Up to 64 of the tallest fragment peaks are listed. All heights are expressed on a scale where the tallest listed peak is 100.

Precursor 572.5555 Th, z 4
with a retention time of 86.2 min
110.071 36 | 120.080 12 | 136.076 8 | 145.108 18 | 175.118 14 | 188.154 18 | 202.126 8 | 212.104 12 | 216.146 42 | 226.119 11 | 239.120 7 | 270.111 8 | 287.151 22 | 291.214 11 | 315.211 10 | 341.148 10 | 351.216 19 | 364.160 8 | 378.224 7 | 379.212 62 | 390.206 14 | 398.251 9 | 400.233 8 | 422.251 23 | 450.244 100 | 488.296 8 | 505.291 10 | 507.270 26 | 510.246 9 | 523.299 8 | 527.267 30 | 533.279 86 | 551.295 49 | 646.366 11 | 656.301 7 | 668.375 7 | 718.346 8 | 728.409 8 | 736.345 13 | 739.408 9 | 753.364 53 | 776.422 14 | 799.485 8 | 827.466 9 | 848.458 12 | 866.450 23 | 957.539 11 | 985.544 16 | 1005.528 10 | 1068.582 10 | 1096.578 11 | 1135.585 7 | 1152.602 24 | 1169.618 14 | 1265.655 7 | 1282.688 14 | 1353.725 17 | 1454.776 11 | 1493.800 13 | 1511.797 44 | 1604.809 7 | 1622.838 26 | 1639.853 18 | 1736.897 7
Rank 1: (+144.10)-AYATPQGTAIFRLPEHTNR
Est. probability: 99%
Formula: C99[13C]3H159N30[15N]O29
Error: -2.7 ppm
Explained intensity: 74%
Bond coverage: 17 of 18
Protein match: Branched-chain-amino-acid aminotransferase (ilvE, B7J566)
Residues: 43-61
Explained peaks: b3 450.244 | b4-H2O 533.279 | b2 379.212 | y6 753.364 | b4 551.295 | y13 1511.797 | b1 216.146 | imm. H 110.071 | y4 527.267 | y14-NH3 1622.838 | y9-NH3 1152.602 | a3 422.251 | y7 866.450 | a2 351.216 | cleaved tag 145.108 | a1 188.154 | y14 1639.853 | y11 1353.725 | y9 1169.618 | y1 175.118 | y3 390.206 | y10 1282.688 | y6-NH3 736.345 | y13-H2O 1493.800 | imm. F 120.080 | y12 1454.776 | b9 1005.528 | y4-NH3 510.246 | AIFR internal 488.296 | a4 523.299 | PEH internal 364.160 | imm. Y 136.076 | y11-H2O(2+) 668.375 | b11 1265.655 | y5 656.301 | y15 1736.897

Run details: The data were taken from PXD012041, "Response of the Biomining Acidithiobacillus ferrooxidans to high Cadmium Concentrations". The sample material stems from Acidithiobacillus ferrooxidans ATCC 53993. The sample: strain: ATCC 53993; material: cells; itraq mix: control (114), adapted to 100 mM CdSO4 (115), 60 min shock in 75 mM CdSO4 (116). The sample was digested using trypsin. Spectra were acquired on TripleTOF 5600.